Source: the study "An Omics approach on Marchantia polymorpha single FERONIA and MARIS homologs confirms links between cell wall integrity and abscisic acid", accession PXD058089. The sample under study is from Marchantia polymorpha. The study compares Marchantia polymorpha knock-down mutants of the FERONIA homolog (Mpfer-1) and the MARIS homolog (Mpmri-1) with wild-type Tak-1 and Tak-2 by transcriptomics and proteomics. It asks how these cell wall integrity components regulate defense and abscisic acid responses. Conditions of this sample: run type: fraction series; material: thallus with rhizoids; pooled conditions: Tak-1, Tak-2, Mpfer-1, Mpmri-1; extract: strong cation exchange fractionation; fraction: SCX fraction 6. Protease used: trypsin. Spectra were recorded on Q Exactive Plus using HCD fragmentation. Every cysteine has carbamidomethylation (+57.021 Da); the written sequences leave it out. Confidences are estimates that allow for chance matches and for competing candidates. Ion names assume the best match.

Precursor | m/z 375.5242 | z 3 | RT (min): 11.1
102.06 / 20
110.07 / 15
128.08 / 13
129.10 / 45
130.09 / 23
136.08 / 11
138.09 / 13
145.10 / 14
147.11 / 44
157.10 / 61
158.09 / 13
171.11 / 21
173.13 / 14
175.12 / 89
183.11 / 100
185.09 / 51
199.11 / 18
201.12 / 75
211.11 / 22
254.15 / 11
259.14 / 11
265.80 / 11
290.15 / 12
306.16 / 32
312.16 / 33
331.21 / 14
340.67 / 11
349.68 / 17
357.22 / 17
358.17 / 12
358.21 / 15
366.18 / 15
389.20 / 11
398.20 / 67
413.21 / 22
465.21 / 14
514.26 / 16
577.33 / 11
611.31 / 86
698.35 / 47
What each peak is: y1 +K (147.11), y3 +HE (413.21), y4 +T (514.26), y5^2 +P (306.16), y6 +S (698.35), y6^2 (349.68), y7^2 +P (398.20), y7^3 (265.80), y1-H2O (129.10), y1-NH3 (130.09), y6-H2O^2 (340.67), y7-H2O^2 (389.20), b2-H2O (211.11), b3-H2O (312.16), a1 (102.06), a2 (201.12), int PS-CO (157.10), int TP-CO (171.11), int PS (185.09), int TP (199.11), int PTHE (465.21), immonium H (110.07)
Peptide call: EVTPSPTHEK, probability 99%
Modifications: none | Chemical formula: C48H77N13O18 | Calculated mass: 1123.5510 Da | Precursor error: -0.2 ppm | Protein: Uncharacterized protein (MARPO_0081s0068, A0A2R6WKH0) | Species: Marchantia polymorpha | Neutral mass: 1123.551 Da | Order taken from the database: E1-T3, H8-E9